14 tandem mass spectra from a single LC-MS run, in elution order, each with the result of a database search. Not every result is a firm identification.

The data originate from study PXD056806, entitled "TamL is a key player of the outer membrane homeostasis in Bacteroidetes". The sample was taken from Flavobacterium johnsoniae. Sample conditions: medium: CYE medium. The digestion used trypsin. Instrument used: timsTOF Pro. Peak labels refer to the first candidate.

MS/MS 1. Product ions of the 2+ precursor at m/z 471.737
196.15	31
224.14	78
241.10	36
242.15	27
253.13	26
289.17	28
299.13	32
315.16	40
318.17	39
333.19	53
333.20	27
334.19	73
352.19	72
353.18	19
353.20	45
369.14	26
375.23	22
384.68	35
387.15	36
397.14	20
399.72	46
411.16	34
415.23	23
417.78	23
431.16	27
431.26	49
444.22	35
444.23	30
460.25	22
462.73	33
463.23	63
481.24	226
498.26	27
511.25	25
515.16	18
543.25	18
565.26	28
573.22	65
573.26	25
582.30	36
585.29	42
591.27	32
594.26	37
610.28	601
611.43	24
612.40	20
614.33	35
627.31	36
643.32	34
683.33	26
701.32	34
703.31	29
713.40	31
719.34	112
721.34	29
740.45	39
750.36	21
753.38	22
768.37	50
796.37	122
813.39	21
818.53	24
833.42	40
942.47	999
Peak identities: {"y2+ +WK": 333.19, "y4+ +E[Dehydrated]E": 573.26, "y5+ +Q": 701.32, "b2+ +QI": 242.15, "b4+ +QE[Dehydrated]": 481.24, "b5+ +E": 610.28, "b6+ +W": 796.37, "y3-H2O+": 444.22, "y5-H2O+": 683.33, "b2-H2O+": 224.14, "b3-H2O+": 352.19, "b3-NH3+": 353.18, "precursor-H2O++": 462.73, "precursor-NH3++": 463.23, "internal QE[Dehydrated]E": 369.14}
Proposed sequence: QIQE[Dehydrated]EWK
Conf.: very weak, 30%
Other possibilities: QIQEE[Dehydrated]WK [very weak, 25%]
Too few site-determining ions to place the modification firmly.

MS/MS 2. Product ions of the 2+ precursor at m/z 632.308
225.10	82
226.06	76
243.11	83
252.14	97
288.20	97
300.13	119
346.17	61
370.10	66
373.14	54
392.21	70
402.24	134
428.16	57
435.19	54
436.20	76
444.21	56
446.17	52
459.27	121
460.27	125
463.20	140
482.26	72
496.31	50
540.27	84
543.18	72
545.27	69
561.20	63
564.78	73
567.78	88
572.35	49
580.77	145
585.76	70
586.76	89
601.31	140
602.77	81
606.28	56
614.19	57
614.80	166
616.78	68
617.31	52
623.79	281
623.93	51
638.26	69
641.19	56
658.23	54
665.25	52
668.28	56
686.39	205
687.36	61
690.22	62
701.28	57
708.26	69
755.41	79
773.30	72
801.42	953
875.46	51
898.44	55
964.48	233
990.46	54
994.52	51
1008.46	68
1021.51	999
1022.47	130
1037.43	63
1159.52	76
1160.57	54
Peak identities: {"y2+ +LR": 288.20, "y3+ +N": 402.24, "y4+ +G": 459.27, "y5+ +I": 572.35, "y6+ +N": 686.39, "y7+ +N[Deamidated]": 801.42, "y8+ +Y": 964.48, "y9+ +G": 1021.51, "b2+ +NQ": 243.11, "b3+ +G": 300.13, "b4+ +Y": 463.20, "b2-H2O+": 225.10, "b4-NH3+": 446.17, "precursor-NH3++": 623.79}
Proposed sequence: NQGYN[Deamidated]NIGNLR
Conf.: strong, 95%
Share of listed intensity explained: 49% | Source protein: SusC-like TonB-dependent receptor (Fjoh_1405, A5FK31) | Order not fixed by the main ion series: N1-Q2, L10-R11

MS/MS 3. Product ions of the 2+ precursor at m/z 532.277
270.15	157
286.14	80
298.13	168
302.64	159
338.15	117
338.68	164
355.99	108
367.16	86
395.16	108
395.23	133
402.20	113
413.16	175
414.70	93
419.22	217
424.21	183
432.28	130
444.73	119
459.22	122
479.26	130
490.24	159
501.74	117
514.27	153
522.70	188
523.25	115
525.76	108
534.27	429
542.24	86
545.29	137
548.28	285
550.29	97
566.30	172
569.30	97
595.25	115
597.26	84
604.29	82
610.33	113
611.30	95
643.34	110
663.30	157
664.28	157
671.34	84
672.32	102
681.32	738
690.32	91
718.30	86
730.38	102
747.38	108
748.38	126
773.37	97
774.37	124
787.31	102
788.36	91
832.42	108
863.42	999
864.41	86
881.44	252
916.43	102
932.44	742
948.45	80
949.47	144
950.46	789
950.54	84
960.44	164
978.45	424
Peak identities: {"y4+": 419.22, "y5+ +F": 566.30, "y6+ +D": 681.32, "y8+ +SI": 881.44, "y9+ +S[Dehydrated]": 950.46, "b3+ +IS[Dehydrated]S": 270.15, "y4-NH3+": 402.20, "y5-H2O+": 548.28, "y8-H2O+": 863.42, "y8-NH3+": 864.41, "y9-H2O+": 932.44}
Proposed sequence: IS[Dehydrated]SIDFTGNK
Conf.: weak, 55%
Other possibilities: ISS[Dehydrated]IDFTGNK [very weak, 30%]
Too few site-determining ions to place the modification firmly.

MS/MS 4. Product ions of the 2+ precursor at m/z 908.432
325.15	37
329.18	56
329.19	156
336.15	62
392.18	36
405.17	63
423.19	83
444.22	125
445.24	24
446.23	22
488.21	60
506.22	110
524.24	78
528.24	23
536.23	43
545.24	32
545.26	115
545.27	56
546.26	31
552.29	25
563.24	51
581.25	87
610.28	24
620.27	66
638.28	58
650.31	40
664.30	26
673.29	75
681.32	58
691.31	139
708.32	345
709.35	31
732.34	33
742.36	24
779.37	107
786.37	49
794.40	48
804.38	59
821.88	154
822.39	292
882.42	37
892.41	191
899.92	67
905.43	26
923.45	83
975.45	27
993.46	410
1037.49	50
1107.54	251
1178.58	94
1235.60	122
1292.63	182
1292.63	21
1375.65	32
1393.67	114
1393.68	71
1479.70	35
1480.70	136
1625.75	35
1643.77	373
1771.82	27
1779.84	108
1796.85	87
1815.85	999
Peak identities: {"y3+ +GPR": 329.19, "y4+ +N[Deamidated]": 444.22, "y5+ +T": 545.26, "y7+ +AY": 779.37, "y10+ +ITN": 1107.54, "y11+ +A": 1178.58, "y12+ +G": 1235.60, "y13+ +G": 1292.63, "y14+ +T": 1393.67, "y15+ +S": 1480.70, "y16+ +Y": 1643.77, "b3+ +TAY": 336.15, "b4+ +S": 423.19, "b5+ +T": 524.24, "b6+ +G": 581.25, "b7+ +G": 638.28, "b9+ +AI": 822.39, "b10+ +T": 923.45, "b11+ +N": 1037.49, "y5-NH3+": 528.24, "y10-H2O++": 545.27, "y14-H2O+": 1375.65, "y15-NH3++": 732.34, "y16-H2O+": 1625.75, "b4-H2O+": 405.17, "b5-H2O+": 506.22, "b6-H2O+": 563.24, "b7-H2O+": 620.27, "b8-H2O+": 691.31, "b9-H2O+": 804.38, "b10-H2O+": 905.43, "a7+": 610.28, "a9+": 794.40, "precursor-NH3++": 899.92, "precursor+": 1815.85, "internal ITN": 329.18}
Proposed sequence: TAYSTGGAITNAYTN[Deamidated]GPR
Conf.: very strong, 99%
Share of listed intensity explained: 68% | Source protein: SusC-like TonB-dependent receptor (Fjoh_0403, A5FMY7) | Order not fixed by the main ion series: T1-A2, A12-Y13, G16-R18

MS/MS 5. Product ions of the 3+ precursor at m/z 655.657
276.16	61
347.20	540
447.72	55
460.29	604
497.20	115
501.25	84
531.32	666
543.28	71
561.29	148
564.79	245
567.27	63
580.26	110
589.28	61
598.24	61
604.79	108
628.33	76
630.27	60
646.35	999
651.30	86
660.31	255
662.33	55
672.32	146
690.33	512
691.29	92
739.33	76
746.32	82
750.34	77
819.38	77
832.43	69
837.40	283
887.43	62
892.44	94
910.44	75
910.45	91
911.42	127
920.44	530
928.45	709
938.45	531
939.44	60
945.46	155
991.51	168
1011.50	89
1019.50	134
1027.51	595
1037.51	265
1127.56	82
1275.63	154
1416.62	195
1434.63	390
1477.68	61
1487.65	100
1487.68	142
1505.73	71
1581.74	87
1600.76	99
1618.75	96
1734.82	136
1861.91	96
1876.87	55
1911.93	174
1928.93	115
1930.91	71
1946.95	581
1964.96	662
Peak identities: {"y2+ +TR": 276.16, "y3+ +A": 347.20, "y4+ +L": 460.29, "y5+ +A": 531.32, "y6+ +D": 646.35, "y9+ +NGQ[Ammonia-loss]": 928.45, "y10+ +V": 1027.51, "y11++ +T": 564.79, "y12+ +F": 1275.63, "y14+ +TE": 1505.73, "b5+": 561.29, "b6+ +E": 690.33, "b7+ +F": 837.40, "b8+ +T": 938.45, "b9+ +V": 1037.51, "b11++ +NG": 604.79, "b12++ +Q[Ammonia-loss]": 660.31, "b13+ +D": 1434.63, "b15+ +AL": 1618.75, "y6-H2O+": 628.33, "y9-H2O+": 910.44, "y9-NH3+": 911.42, "b5-H2O+": 543.28, "b6-H2O+": 672.32, "b7-H2O+": 819.38, "b8-H2O+": 920.44, "b9-H2O+": 1019.50, "b10-H2O++": 567.27, "b12-H2O++": 651.30, "b13-H2O+": 1416.62, "b14-H2O+": 1487.68, "b15-H2O+": 1600.76, "a6+": 662.33, "a8+": 910.45, "precursor+": 1964.96}
Proposed sequence: TKETTEFTVNGQ[Ammonia-loss]DALATR
Conf.: weak, 60%
Other possibilities: TKETTEFTVN[Ammonia-loss]GQDALATR [very weak, 15%]
Too few site-determining ions to place the modification firmly.

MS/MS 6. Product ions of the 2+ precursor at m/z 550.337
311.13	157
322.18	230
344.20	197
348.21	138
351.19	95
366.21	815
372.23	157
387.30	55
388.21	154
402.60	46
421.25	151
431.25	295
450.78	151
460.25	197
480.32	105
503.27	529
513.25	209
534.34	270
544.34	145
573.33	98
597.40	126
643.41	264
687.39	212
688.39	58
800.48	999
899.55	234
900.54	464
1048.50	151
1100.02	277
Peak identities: {"y3+ +HPL": 366.21, "y4+ +H": 503.27, "y6+ +AI": 687.39, "y6++": 344.20, "y7+ +L": 800.48, "y8+ +V": 899.55, "b6+": 597.40, "internal IHH": 388.21}
Proposed sequence: TVVLAIHHPL
Conf.: strong, 95%
Share of listed intensity explained: 47% | Specificity: one end was not made by the enzyme | Order not fixed by the main ion series: T1-V2, A5-I6, H8-L10

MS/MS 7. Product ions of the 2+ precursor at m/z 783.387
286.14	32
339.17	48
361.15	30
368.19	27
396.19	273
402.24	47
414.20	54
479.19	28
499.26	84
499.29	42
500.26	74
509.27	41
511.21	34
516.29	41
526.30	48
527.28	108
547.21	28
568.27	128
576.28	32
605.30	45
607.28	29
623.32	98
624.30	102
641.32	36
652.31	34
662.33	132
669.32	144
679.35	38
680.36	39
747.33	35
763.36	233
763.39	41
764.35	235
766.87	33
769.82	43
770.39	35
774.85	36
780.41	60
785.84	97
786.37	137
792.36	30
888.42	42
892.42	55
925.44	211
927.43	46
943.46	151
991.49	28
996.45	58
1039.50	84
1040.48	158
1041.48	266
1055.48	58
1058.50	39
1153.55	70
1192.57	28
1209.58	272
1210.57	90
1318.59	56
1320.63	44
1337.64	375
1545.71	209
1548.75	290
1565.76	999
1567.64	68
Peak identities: {"y3+ +NLR": 402.24, "y4+ +N": 516.29, "y5+ +Y": 679.35, "y7+ +YT[Dehydrated]": 925.44, "y8+ +N": 1039.50, "y10+ +GL": 1209.58, "y10++": 605.30, "y12+ +GA": 1337.64, "y12++": 669.32, "b3+ +EVG": 286.14, "b5+ +AG": 414.20, "b6+ +L": 527.28, "b7+ +N": 641.32, "y4-NH3+": 499.26, "y5-NH3+": 662.33, "y9-NH3++": 568.27, "y10-NH3+": 1192.57, "y12-NH3+": 1320.63, "b4-H2O+": 339.17, "b5-H2O+": 396.19, "b6-H2O+": 509.27, "b7-H2O+": 623.32, "b7-NH3+": 624.30, "b8-H2O+": 786.37, "precursor+": 1565.76}
Proposed sequence: EVGAGLNYT[Dehydrated]YNNLR
Conf.: moderate, 70%

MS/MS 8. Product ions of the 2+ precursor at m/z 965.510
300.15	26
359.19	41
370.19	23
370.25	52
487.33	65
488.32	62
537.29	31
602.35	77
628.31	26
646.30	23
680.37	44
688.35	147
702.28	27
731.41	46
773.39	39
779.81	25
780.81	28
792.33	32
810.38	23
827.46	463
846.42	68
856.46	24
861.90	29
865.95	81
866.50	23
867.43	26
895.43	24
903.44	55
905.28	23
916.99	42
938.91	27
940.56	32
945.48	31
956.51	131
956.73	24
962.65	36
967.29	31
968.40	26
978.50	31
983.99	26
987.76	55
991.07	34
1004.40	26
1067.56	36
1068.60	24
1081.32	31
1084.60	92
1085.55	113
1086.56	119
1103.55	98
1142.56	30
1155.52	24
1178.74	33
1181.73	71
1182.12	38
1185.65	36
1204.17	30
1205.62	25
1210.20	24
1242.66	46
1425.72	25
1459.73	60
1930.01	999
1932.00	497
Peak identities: {"y4+": 487.33, "y5+ +N[Deamidated]": 602.35, "y8+ +PGA": 827.46, "y9+ +L": 940.56, "y11+ +GS": 1084.60, "y12+ +T": 1185.65, "y13+ +G": 1242.66, "b4+": 359.19, "b7+ +ITD": 688.35, "b9+ +GT": 846.42, "b10+ +G": 903.44, "b12+ +SL": 1103.55, "y3-H2O+": 370.25, "y11-NH3+": 1067.56, "y18-H2O++": 856.46, "b12-H2O+": 1085.55, "precursor-H2O++": 956.51, "precursor+": 1930.01, "b12-H2O+ isotope": 1086.56}
Proposed sequence: VTGTITDGTGSLPGAN[Deamidated]VQIK
Conf.: strong, 85%
Share of listed intensity explained: 58% | Order not fixed by the main ion series: V1-T4, I5-D7, P13-A15, V17-K20

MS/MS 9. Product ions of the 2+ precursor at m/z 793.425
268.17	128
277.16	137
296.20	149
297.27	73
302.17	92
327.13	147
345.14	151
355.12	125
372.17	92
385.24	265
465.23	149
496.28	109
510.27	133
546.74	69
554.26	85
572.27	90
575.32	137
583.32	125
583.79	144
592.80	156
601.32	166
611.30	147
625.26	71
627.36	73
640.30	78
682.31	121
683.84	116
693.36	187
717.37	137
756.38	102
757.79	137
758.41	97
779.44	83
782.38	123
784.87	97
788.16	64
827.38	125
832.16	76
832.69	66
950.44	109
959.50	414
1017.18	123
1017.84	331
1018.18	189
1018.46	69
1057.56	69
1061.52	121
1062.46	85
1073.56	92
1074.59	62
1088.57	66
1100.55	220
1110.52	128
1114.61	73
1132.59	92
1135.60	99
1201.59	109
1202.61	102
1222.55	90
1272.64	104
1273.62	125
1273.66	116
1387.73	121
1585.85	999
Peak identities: {"y6+": 717.37, "y8+ +EL": 959.50, "y9+ +N": 1073.56, "y10+ +Q": 1201.59, "y10++": 601.32, "y11+ +A": 1272.64, "y12++ +L": 693.36, "b4+": 385.24, "b6+ +QN": 627.36, "b7+ +E": 756.38, "y10-NH3++": 592.80, "b3-H2O+": 296.20, "b5-NH3+": 496.28}
Proposed sequence: VTLAQNELNDLVQ[Deamidated]K
Conf.: weak, 50%
Other possibilities: VTLAQNELN[Deamidated]DLVQK [weak, 45%]
Too few site-determining ions to place the modification firmly.
Source protein: Outer membrane protein beta-barrel domain-containing protein (Fjoh_1789, A5FIZ8)

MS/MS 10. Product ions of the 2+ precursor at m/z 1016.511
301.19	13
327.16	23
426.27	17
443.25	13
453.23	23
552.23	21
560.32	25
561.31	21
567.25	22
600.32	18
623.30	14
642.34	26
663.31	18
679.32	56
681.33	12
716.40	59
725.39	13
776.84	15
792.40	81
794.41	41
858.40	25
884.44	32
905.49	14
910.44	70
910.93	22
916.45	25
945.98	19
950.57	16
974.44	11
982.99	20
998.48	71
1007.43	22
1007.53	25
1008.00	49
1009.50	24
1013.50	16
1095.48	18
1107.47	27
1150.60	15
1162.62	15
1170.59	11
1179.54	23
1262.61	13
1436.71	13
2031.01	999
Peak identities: {"y6+": 679.32, "y7+ +I": 792.40, "y8+ +I": 905.49, "y11+ +NEN": 1262.61, "y17++": 910.44, "b7+": 642.34, "b9+ +QN": 884.44, "b10+ +E": 1013.50, "y11-NH3++": 623.30, "y16-NH3++": 858.40, "precursor-NH3++": 1008.00}
Proposed sequence: LVSLGN[Deamidated]GQNENIIGNTMTR
Conf.: moderate, 75%

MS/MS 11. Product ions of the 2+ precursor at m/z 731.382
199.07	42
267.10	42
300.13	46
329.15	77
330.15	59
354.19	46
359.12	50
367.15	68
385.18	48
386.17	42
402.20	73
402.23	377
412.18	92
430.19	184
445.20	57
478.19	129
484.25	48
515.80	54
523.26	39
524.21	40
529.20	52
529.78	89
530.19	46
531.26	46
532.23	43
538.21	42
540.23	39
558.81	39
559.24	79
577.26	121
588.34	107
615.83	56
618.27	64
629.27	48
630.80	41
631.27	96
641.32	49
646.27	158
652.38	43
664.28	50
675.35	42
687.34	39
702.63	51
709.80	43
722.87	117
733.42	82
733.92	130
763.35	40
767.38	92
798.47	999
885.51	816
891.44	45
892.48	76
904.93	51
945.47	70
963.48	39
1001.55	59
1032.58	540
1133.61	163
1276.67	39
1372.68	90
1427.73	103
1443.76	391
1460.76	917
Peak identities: {"y4+": 402.23, "y6+ +SV": 588.34, "y8+ +PL": 798.47, "y9+ +S": 885.51, "y10+ +F": 1032.58, "y11+ +T": 1133.61, "b3+ +VDN": 329.15, "b4+ +T": 430.19, "b5+ +F": 577.26, "b6+ +S": 664.28, "y11-NH3++": 558.81, "y12-NH3++": 615.83, "b4-H2O+": 412.18, "b5-H2O+": 559.24, "a4+": 402.20, "precursor-NH3++": 722.87, "internal DNTF": 478.19}
Proposed sequence: VDNTFSPLSVSPAK
Conf.: strong, 90%
Share of listed intensity explained: 51% | Specificity: one end was not made by the enzyme | Order not fixed by the main ion series: V1-N3, P7-L8, S9-V10, S11-K14

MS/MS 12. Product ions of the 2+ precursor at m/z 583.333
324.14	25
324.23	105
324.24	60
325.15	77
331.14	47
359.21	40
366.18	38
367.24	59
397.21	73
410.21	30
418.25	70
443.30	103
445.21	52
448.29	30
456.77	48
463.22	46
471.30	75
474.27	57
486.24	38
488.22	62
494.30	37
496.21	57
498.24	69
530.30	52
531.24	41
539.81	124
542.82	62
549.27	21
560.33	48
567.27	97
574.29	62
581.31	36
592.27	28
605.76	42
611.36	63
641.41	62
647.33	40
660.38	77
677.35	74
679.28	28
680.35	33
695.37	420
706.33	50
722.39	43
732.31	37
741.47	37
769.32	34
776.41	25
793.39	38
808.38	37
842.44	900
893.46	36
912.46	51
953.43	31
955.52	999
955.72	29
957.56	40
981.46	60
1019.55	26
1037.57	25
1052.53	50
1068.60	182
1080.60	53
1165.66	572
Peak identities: {"y3+ +YSK": 397.21, "y6+ +LGQ": 695.37, "y7+ +F": 842.44, "y8+ +L": 955.52, "y9+ +I": 1068.60, "b3+ +PIL": 324.23, "b4+ +F": 471.30, "b6+ +LG": 641.41, "b9+ +QYS": 1019.55, "y6-H2O+": 677.35, "a4+": 443.30, "precursor+": 1165.66}
Proposed sequence: PILFLGQYSK
Conf.: very strong, 99%
Share of listed intensity explained: 59% | Source protein: Iron complex outermembrane recepter protein (SAMN05444388_10522, A0A1M5NIL7) | Specificity: one end was not made by the enzyme | Order not fixed by the main ion series: L5-G6, Y8-S9

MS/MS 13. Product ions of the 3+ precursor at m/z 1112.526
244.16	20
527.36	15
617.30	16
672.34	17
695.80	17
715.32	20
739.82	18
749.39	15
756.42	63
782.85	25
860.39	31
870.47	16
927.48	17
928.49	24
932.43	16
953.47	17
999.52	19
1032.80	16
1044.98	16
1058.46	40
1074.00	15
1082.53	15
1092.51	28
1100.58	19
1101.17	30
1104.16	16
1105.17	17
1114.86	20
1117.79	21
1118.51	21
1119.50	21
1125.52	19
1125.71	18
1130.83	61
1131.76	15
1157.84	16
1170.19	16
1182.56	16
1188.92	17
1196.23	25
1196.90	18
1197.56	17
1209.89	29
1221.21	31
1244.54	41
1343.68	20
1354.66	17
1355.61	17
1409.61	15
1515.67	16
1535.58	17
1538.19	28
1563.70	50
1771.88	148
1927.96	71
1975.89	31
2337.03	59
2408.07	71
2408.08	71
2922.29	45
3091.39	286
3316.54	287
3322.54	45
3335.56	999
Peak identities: {"y2+ +PK": 244.16, "y5+ +LGI": 527.36, "y7+ +ND": 756.42, "y8+ +N": 870.47, "y9+ +G": 927.48, "y18+": 1771.88, "y20+ +GV": 1927.96, "y26++": 1354.66, "b10+": 1058.46, "b11+ +W": 1244.54, "b14+ +YGV": 1563.70, "b21++": 1118.51, "b22+ +T": 2337.03, "b23+ +A": 2408.08, "b30+": 3091.39, "y11-NH3+": 1082.53, "b12-NH3++": 695.80, "b19-NH3+": 1975.89, "b20-H2O++": 1044.98, "y9+ isotope": 928.49}
Proposed sequence: HGGDIFSTDQWYGVGTGLTNETAGNNDLGIPK with an M+1 precursor
Conf.: strong, 90%
Share of listed intensity explained: 31% | Source protein: SusC-like TonB-dependent receptor (Fjoh_0403, A5FMY7) | Order not fixed by the main ion series: H1-F6, S7-Q10, G13-V14, G15-E21, N26-D27, L28-I30, P31-K32

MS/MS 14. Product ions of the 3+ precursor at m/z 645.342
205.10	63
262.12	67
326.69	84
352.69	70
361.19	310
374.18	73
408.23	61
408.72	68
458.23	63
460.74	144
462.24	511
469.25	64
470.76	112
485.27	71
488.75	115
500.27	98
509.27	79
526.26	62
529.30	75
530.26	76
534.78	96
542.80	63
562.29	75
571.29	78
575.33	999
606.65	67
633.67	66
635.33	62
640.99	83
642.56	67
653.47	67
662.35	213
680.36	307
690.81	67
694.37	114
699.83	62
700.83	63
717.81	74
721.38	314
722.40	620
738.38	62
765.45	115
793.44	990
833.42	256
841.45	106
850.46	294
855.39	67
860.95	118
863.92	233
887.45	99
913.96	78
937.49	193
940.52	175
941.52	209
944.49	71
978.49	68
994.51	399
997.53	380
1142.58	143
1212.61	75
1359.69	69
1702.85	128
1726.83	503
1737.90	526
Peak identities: {"y2+ +WR": 361.19, "y3+ +T": 462.24, "y4+ +L": 575.33, "y5+ +F": 722.40, "y6+ +Q": 850.46, "y7+ +S": 937.49, "y7++": 469.25, "y8+ +G": 994.51, "y9++ +F": 571.29, "y15+": 1737.90, "b7+": 680.36, "b8+ +L": 793.44, "b9+ +F": 940.52, "b10+ +G": 997.53, "b12+ +SQ": 1212.61, "b13+ +F": 1359.69, "y5-H2O++": 352.69, "y6-NH3+": 833.42, "y7-NH3++": 460.74, "y8-H2O++": 488.75, "y9-H2O++": 562.29, "y15-NH3++": 860.95, "b7-H2O+": 662.35, "a8+": 765.45, "internal FG": 205.10, "internal PTTSL": 500.27, "b9+ isotope": 941.52}
Proposed sequence: VPPPTTSLFGSQFLTWR
Conf.: very strong, 99%
Share of listed intensity explained: 67% | Specificity: one end was not made by the enzyme | Order not fixed by the main ion series: V1-P2, P3-S7, W16-R17